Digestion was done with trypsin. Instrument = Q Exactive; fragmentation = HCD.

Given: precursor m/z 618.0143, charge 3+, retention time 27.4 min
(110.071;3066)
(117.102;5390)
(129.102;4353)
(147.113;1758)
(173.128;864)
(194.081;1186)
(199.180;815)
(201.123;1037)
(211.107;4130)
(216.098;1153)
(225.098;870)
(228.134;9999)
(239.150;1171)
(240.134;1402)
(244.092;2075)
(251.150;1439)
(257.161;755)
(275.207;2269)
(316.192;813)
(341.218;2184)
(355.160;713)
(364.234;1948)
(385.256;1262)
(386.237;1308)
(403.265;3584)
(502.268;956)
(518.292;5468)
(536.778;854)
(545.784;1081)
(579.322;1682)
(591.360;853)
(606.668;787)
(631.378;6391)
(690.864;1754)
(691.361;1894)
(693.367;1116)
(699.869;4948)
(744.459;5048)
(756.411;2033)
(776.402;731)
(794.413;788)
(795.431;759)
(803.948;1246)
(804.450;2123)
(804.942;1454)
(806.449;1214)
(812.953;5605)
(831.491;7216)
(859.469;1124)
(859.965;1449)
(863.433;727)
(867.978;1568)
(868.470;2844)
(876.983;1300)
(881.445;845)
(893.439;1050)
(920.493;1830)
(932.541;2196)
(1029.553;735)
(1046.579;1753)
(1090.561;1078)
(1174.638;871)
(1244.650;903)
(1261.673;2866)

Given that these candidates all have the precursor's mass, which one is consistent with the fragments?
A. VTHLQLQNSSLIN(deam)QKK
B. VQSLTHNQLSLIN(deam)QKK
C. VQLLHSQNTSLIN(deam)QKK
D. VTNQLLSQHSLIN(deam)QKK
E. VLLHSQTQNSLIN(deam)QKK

C, that is, VQLLHSQNTSLIN(deam)QKK. How many b and y ions does each candidate match? 11 for A, 11 for B, 21 for C, 11 for D and 10 for E.

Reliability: firm
Annotation:
ion	m/z
y1	147.113
y2	275.207
y3	403.265
y4	518.292
y5	631.378
y5^2	316.192
y6	744.459
y7	831.491
y8	932.541
y9	1046.579
y10	1174.638
y11	1261.673
y12^2	699.869
y13^2	756.411
y14^2	812.953
y15^2	876.983
b2	228.134
b3	341.218
b5	591.360
b7	806.449
b8	920.493
y1-H2O	129.102
y3-H2O	385.256
y3-NH3	386.237
y9-NH3	1029.553
y11-NH3	1244.650
y12-H2O^2	690.864
y12-NH3^2	691.361
y14-H2O^2	803.948
y15-H2O^2	867.978
y15-NH3^2	868.470
b2-NH3	211.107
b9-H2O^2	502.268
b10-H2O	1090.561
b10-H2O^2	545.784
SL-CO internal	173.128
SL internal	201.123
SQ internal	216.098
HS internal	225.098
N(deam)Q internal	244.092
LH internal	251.150
QK internal	257.161
LLH internal	364.234
immonium H	110.071
y14-H2O^2+i	804.450